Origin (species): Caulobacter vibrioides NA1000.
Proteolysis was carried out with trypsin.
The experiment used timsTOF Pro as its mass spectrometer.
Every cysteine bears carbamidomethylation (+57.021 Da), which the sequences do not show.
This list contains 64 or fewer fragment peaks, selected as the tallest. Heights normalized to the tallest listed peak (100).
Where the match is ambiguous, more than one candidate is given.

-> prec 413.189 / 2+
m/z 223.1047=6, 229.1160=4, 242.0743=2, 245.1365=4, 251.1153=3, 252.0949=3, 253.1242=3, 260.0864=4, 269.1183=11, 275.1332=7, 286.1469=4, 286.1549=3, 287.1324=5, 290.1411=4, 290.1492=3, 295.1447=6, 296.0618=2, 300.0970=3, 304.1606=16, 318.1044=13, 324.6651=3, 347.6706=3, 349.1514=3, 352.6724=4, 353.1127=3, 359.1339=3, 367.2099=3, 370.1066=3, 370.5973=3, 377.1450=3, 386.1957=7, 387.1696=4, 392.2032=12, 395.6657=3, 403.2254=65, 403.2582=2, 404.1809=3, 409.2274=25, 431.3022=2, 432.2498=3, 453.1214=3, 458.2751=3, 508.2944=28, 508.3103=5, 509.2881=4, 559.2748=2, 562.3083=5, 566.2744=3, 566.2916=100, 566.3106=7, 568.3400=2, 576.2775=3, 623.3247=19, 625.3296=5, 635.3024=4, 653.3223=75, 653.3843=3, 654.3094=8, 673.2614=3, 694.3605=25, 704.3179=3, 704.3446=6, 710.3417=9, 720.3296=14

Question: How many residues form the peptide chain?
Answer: Length: 7 residues.

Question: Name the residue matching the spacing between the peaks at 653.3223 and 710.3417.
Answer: Between the peaks lies a gap of 57.0194, matching glycine (G), for which the residue mass is 57.0215.

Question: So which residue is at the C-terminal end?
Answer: The residue is arginine (R).

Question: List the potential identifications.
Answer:
- DGSYVER [0.99]

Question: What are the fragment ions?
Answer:
  229.1160 internal-VE
  242.0743 b3-H2O
  260.0864 b3
  275.1332 y4-NH3(2+)
  287.1324 y2-NH3
  304.1606 y2
  403.2254 y3
  404.1809 precursor-H2O(2+)
  566.2916 y4
  653.3223 y5
  710.3417 y6

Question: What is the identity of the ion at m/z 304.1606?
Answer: m/z 304.1606: y2, the last 2 residues (ER), charge 1+.